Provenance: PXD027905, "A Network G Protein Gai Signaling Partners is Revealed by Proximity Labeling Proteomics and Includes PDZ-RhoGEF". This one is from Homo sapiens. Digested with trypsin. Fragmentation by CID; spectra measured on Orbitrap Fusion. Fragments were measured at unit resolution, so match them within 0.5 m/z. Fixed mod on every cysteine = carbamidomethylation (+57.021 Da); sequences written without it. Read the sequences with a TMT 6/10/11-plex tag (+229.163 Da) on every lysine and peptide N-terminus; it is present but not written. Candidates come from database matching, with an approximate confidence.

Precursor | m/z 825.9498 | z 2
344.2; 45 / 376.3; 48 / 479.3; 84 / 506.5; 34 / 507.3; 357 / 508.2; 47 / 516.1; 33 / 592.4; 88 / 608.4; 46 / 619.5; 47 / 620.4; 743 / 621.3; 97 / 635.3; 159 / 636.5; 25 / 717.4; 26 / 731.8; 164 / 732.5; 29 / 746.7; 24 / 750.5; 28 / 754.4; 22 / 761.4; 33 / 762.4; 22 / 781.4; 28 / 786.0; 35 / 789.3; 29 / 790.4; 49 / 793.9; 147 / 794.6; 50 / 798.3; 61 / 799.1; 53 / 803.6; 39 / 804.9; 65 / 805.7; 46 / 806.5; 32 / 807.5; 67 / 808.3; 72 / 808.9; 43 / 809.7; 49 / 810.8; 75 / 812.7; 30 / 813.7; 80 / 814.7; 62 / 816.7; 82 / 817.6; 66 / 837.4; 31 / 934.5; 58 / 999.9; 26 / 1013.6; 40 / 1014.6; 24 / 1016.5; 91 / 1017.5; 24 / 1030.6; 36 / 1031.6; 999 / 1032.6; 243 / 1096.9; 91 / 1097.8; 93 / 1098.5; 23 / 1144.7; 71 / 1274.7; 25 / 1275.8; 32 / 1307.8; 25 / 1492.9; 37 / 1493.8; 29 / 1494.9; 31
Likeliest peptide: NYIPPSDMQK (confident, 99%)
Modified residues: only the fixed ones
Calculated monoisotopic mass: 1649.8853 Da
Error: -0.1 ppm
Bonds covered: 8 of 9
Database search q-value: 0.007
Species: Homo sapiens
Neutral mass: 1649.885 Da
Order not fixed by the main ion series: M8-Q9
Marked peaks: b1+ = 344.2; y1+ = 376.3; a2+ = 479.3; b2+ = 507.3; b2+ M+1 = 508.2; a3+ = 592.4; b3+ = 620.4; b3+ M+1 = 621.3; y3+ = 635.3; y3+ M+1 = 636.5; b4+ = 717.4; y4-H2O+ = 732.5; y4+ = 750.5; precursor-H2O++ = 816.7; y5+ = 837.4; y6+ = 934.5; b7+ = 1016.5; b7+ M+1 = 1017.5; y7+ = 1031.6; y7+ M+1 = 1032.6; y8+ = 1144.7; y9+ = 1307.8